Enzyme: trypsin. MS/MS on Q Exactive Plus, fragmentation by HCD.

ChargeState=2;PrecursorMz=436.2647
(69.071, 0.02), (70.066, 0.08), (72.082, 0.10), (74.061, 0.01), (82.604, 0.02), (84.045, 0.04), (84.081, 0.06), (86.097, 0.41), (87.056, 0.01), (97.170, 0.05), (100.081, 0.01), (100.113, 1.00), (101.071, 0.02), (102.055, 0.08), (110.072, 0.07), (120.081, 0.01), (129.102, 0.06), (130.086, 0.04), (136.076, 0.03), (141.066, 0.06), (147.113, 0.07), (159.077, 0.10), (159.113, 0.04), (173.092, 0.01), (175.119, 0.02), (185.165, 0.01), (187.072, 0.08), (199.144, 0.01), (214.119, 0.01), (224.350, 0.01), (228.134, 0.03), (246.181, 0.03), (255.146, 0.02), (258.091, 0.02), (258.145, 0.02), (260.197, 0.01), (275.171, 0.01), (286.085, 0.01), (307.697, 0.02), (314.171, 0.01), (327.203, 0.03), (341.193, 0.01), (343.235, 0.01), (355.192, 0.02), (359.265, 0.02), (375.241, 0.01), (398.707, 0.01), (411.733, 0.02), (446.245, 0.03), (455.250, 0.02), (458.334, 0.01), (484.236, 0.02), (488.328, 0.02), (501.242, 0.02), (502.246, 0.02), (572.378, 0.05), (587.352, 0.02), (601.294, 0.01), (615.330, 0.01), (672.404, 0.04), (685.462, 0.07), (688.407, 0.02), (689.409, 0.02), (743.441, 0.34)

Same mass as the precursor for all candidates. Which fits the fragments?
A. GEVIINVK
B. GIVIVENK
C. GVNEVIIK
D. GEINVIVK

GEINVIVK, listed as D. Matching the b and y ions to the spectrum gives 5 for A, 1 for B, 2 for C and 8 for D.

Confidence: secure, 99%
Peaks accounted for:
imm V 72.082
imm E-H2O 84.045
imm K-NH3 84.081
imm L/I 86.097
imm N 87.056
imm E 102.055
y1-H2O 129.102
y1-NH3 130.086
y1 147.113
a2 159.077
b2 187.072
y2 246.181
internal INV 327.203
y6++ 343.235
y3 359.265
y4 458.334
y5 572.378
y6 685.462